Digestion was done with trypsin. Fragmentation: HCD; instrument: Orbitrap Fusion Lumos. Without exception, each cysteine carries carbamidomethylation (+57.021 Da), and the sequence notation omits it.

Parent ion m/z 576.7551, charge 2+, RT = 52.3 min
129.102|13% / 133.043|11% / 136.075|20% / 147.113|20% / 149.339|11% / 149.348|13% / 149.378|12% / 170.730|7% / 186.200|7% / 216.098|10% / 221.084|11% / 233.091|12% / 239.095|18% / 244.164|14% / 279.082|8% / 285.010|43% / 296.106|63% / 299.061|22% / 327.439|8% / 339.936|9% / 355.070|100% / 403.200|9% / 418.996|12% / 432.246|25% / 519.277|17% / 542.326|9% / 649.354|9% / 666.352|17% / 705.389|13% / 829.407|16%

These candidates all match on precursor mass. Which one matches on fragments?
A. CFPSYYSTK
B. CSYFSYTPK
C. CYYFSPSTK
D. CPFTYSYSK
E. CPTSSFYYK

Select C (CYYFSPSTK). Ion matches (b and y): 1 for A, 2 for B, 5 for C, 1 for D and 1 for E.

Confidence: confident
Labelled peaks: 296.11: a2, 432.25: y4, 147.11: y1, 136.08: Y immonium, 666.35: y6, 519.28: y5, 829.41: y7, 129.10: y1-H2O, 133.04: a1